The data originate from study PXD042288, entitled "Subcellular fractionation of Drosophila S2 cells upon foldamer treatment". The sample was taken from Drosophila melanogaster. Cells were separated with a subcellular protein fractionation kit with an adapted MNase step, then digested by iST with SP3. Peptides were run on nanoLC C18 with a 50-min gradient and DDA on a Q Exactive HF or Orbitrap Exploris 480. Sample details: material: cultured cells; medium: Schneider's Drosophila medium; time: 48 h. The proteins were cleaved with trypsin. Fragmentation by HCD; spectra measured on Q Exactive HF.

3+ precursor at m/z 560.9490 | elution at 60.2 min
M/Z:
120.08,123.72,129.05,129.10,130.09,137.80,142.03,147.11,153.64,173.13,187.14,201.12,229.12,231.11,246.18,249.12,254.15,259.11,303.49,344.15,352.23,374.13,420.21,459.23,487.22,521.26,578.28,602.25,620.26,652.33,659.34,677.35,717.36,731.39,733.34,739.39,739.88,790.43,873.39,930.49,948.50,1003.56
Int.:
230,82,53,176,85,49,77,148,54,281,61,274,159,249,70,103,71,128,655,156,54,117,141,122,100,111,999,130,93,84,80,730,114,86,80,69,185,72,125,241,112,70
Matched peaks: y1 +K = 147.11 | y4 +SGE = 420.21 | y5 +T = 521.26 | y6 +G = 578.28 | y7 +V = 677.35 | y10 +GTI = 948.50 | b5 = 620.26 | b6 +I = 733.34 | y1-H2O = 129.10 | y1-NH3 = 130.09 | y7-H2O = 659.34 | y10-H2O = 930.49 | b2-H2O = 259.11 | b3-H2O = 374.13 | b4-H2O = 487.22 | b5-H2O = 602.25 | a2 = 249.12 | int. DL-CO = 201.12 | int. DL = 229.12 | int. DLD = 344.15 | imm F = 120.08
Top candidate: EFDLDIGTIVGTSGEK
Confidence: firm, 99%
Chemical formula: C73H117N17O28 | Theoretical neutral mass: 1679.8254 Da | Error: -0.1 ppm | Share of listed intensity explained: 62% | Bond coverage: 7 of 15 | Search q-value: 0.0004 | Order not shown by the fragments: E1-D5, G7-I9, S13-E15